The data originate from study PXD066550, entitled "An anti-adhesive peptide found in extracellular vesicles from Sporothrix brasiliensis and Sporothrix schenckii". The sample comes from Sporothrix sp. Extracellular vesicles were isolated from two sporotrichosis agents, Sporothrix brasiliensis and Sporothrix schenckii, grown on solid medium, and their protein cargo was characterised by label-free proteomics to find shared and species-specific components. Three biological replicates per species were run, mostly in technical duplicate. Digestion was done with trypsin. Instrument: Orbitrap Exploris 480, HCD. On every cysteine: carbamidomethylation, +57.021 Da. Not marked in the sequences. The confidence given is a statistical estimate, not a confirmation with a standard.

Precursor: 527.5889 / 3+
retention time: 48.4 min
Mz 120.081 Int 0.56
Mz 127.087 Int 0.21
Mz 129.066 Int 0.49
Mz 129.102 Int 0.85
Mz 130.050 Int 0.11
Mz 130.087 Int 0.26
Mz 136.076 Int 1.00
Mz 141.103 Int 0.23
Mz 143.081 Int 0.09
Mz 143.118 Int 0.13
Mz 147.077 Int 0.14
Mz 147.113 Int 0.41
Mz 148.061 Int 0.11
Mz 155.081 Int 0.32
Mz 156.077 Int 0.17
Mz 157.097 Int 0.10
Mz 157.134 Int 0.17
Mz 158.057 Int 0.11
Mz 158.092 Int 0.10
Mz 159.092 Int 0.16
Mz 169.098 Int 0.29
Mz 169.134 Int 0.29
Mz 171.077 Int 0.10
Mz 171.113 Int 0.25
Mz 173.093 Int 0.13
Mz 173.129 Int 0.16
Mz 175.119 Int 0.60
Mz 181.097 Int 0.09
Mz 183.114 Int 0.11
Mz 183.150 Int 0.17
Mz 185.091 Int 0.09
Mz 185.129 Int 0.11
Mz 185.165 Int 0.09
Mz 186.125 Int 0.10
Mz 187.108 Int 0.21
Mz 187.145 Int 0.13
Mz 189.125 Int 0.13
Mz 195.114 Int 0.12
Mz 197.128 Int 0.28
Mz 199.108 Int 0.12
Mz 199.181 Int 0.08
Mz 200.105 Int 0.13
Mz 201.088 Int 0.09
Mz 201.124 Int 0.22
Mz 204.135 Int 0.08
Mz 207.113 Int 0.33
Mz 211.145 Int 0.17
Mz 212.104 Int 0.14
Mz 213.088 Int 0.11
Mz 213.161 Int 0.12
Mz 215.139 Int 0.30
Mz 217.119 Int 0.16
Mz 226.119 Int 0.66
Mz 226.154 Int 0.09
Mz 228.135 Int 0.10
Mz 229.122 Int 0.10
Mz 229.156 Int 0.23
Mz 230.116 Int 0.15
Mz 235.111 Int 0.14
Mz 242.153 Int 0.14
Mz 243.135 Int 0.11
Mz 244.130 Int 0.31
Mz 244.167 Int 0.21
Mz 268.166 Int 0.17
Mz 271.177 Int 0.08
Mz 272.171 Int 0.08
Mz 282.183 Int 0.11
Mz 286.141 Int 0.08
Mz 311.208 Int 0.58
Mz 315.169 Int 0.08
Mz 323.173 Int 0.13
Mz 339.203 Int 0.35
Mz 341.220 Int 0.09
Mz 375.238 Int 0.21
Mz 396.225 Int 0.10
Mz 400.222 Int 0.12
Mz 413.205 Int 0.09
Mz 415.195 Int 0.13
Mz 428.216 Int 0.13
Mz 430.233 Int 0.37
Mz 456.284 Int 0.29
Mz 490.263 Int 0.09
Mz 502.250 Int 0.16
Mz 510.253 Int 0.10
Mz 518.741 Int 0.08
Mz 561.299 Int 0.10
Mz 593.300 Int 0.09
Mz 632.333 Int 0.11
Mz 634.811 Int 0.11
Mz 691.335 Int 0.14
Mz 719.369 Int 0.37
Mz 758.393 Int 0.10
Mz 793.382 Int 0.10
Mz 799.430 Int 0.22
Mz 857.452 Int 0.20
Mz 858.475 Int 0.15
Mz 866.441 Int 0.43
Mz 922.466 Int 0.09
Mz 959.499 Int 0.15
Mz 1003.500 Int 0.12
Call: GAAYNTHFSAADISR (confidence 0.99)
Modified residues: none; Mass error: +4.4 ppm; Intensity explained: 25%; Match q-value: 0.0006; Protein match: Type II pantothenate kinase (SEUCBS140593_002562, A0ABP0B7L1); Precursor neutral mass: 1579.745 Da
Matched peaks: 175.12 [y1], 375.24 [y3], 490.26 [y4], 561.30 [y5], 632.33 [y6], 719.37 [y7], 866.44 [y8], 1003.50 [y9], 502.25 [y9++], 691.34 [y12++], 129.07 [b2], 200.11 [b3], 158.09 [y1-NH3], 212.10 [int. SAA-H2O], 230.12 [int. SAA], 120.08 [Imm-F], 136.08 [Imm-Y]